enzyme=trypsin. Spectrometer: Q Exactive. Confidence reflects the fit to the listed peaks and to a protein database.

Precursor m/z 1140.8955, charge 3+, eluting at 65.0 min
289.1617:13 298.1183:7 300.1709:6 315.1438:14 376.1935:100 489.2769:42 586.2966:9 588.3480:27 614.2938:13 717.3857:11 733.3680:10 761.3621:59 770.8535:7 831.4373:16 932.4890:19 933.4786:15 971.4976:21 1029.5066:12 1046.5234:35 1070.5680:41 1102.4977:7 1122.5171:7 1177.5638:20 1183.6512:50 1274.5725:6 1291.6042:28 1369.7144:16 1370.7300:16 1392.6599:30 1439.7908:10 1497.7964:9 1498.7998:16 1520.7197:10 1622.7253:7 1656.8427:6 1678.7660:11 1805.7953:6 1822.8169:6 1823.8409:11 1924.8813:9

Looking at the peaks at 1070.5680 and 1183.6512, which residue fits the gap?
With a residue mass of 113.0841, leucine or isoleucine (L/I) matches the gap of 113.0832.

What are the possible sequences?
1. LYAEHFPLVIWQTGSGTQTNMNTNEVISNR (confidence 0.99)

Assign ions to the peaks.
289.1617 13 y2
298.1183 7 unassigned
300.1709 6 internal-IW
315.1438 14 internal-WQ
376.1935 100 y3
489.2769 42 y4
586.2966 9 a5
588.3480 27 y5
614.2938 13 b5
717.3857 11 y6
733.3680 10 a6
761.3621 59 b6
770.8535 7 unassigned
831.4373 16 y7
932.4890 19 y8
933.4786 15 unassigned
971.4976 21 b8
1029.5066 12 y9-17
1046.5234 35 y9
1070.5680 41 b9
1102.4977 7 unassigned
1122.5171 7 unassigned
1177.5638 20 y10
1183.6512 50 b10
1274.5725 6 y11-17
1291.6042 28 y11
1369.7144 16 b11
1370.7300 16 unassigned
1392.6599 30 y12
1439.7908 10 unassigned
1497.7964 9 b12
1498.7998 16 unassigned
1520.7197 10 y13
1622.7253 7 unassigned
1656.8427 6 unassigned
1678.7660 11 y15
1805.7953 6 y17-17
1822.8169 6 y17
1823.8409 11 unassigned
1924.8813 9 unassigned